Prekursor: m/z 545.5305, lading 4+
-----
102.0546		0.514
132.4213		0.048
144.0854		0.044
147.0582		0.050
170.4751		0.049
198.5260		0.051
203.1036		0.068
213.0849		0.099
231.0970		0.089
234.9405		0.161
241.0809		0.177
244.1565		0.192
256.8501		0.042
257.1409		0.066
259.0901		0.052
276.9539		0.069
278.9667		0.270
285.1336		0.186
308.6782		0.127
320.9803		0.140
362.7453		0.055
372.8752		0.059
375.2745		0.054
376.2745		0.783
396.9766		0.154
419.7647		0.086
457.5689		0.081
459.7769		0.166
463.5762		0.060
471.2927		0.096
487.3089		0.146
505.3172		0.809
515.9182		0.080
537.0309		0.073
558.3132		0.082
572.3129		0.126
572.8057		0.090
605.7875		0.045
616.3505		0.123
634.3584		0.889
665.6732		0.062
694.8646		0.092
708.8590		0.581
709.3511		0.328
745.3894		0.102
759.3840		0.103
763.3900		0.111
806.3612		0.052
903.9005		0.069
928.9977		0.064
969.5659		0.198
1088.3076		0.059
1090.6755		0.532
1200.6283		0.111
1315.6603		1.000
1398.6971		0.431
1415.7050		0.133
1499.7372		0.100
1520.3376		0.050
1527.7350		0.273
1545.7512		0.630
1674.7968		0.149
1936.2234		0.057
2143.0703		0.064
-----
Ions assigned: y1 +K[TMT6plex] = 376.2745 | y2 +E = 505.3172 | y3 +E = 634.3584 | y4 +E = 763.3900 | b2²⁺ +[TMT6plex]-K[TMT6plex]H = 362.7453 | b3²⁺ +N = 419.7647 | b4 +M = 969.5659 | b5²⁺ +C[Propionamide] = 572.3129 | b6 +G = 1200.6283 | b7 +D = 1315.6603 | b8²⁺ +T = 708.8590 | b9 +E = 1545.7512 | b9³⁺ = 515.9182 | b10 +E = 1674.7968 | y2-H2O = 487.3089 | y2-H2O²⁺ = 244.1565 | y3-H2O = 616.3505 | y3-H2O²⁺ = 308.6782 | y4-H2O = 745.3894 | b8-H2O = 1398.6971 | b9-H2O = 1527.7350 | TE-CO internal = 203.1036 | TE-H2O internal = 213.0849 | TE internal = 231.0970 | EE-H2O internal = 241.0809 | EE internal = 259.0901 | Imm-E = 102.0546
Sequences that fit: {"[TMT6plex]-K[TMT6plex]HNMC[Propionamide]GDTEEEK[TMT6plex]": "99%"}
Mods: a TMT 6/10/11-plex tag on the N-terminus, a TMT 6/10/11-plex tag on K1, propionamide on C5 and a TMT 6/10/11-plex tag on K12; Error: -4.1 ppm; Explained intensity: 67%; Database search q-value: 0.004; From protein: Glutathione S-transferase Mu 5 (Gstm5, P48774); Protein positions: 86-97; Taxon: Mus musculus; Precursor neutral mass: 2178.093 Da; Residues whose order the peaks leave open: K1-H2

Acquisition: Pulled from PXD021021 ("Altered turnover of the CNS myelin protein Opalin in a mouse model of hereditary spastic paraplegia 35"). The sample material stems from Mus musculus. Sample conditions: material: brain myelin; mixed conditions: wild type and FA2H knockout at 6, 13 and 17 months. Digestion was done with trypsin. The mass spectrometer used for acquisition was LTQ Orbitrap Velos. The peak lists were processed by MaxQuant, which moves fragments of known charge to their 1+ m/z.